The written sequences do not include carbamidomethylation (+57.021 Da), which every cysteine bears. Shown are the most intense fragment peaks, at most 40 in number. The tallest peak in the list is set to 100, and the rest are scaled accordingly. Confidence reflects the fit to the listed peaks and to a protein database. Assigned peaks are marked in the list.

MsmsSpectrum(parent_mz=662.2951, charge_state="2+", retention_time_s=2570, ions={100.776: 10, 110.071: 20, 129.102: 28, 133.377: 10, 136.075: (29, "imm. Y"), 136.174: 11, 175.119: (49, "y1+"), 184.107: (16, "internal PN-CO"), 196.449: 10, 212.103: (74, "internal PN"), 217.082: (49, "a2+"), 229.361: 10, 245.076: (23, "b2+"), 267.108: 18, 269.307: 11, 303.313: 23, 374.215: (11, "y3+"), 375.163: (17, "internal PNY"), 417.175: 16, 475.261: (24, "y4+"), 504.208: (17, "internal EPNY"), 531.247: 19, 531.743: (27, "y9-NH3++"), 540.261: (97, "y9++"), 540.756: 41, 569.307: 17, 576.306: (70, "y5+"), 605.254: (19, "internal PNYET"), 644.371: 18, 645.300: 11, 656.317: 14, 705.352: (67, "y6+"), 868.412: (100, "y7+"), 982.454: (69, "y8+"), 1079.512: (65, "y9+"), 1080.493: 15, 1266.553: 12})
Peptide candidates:
* DEPNYETTAQR [99%]
Theoretical neutral mass: 1322.5739 Da
Cleavages seen: 8 of 10
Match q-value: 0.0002
Measured neutral mass: 1322.576 Da

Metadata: Peptides were produced with trypsin as the protease. Fragmentation used: HCD.